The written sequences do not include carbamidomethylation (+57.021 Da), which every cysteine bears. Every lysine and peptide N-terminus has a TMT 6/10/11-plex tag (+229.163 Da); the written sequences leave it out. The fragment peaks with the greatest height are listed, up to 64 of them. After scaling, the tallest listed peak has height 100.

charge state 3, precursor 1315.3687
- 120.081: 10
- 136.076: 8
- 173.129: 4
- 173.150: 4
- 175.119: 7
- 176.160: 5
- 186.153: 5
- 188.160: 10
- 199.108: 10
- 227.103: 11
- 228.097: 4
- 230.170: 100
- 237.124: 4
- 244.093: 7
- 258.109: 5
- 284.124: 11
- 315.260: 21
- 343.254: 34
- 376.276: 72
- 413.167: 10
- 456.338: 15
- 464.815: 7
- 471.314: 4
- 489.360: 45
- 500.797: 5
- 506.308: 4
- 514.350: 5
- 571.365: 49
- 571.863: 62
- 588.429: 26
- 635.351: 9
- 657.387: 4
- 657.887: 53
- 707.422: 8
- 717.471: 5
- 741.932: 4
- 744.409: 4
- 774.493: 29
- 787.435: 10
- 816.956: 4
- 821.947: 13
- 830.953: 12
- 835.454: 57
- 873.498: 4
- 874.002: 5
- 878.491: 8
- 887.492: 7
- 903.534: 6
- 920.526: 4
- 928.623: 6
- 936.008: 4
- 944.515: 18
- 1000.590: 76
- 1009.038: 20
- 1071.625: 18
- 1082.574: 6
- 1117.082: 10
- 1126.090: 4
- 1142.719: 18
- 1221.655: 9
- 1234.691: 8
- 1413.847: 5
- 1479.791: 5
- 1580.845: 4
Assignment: IIDKVDGDVCSLNEFSITGSTYAPEGEVLK [very strong]
Elemental formula: C166[13C]12H286N37[15N]3O57S
Calculated mass: 3943.0745 Da
Protein's organism: Mus musculus
Measured neutral mass: 3943.084 Da
Annotation: immonium F (120.08), immonium Y (136.08), int PE-CO (199.11), int PE (227.10), cleaved tag (230.17), int NE (244.09), int PEG (284.12), a1 (315.26), b1 (343.25), y1 (376.28), int PEGE (413.17), b2 (456.34), b4^2 (464.82), y2 (489.36), y7^2 (500.80), b5^2 (514.35), b3 (571.37), b6^2 (571.86), y3 (588.43), b8^2 (657.89), b9^2 (707.42), y4 (717.47), y5 (774.49), b10^2 (787.44), b11-H2O^2 (821.95), b11^2 (830.95), b12-H2O^2 (878.49), b12^2 (887.49), y6 (903.53), b4 (928.62), b13-NH3^2 (936.01), b13^2 (944.52), y7 (1000.59), b14^2 (1009.04), y8 (1071.63), b15^2 (1082.57), b16-H2O^2 (1117.08), b16^2 (1126.09), b6 (1142.72), y9 (1234.69), b9 (1413.85), y12 (1479.79), y13 (1580.85)

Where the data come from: Taxon: Mus musculus. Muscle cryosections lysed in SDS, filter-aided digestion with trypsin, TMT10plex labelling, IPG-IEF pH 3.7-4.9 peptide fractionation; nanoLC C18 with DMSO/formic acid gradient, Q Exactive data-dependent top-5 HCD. Experimental condition: strain: C57BL/6 background; material: tibialis anterior muscle; health: mixed: healthy and Duchenne muscular dystrophy models; time: 16 weeks of age; multiplexed genotypes: wild type, mdx, mdx52 (3 mice each); fraction: IEF fraction 20. Proteins were subjected to digestion with trypsin. Acquired on Q Exactive with HCD.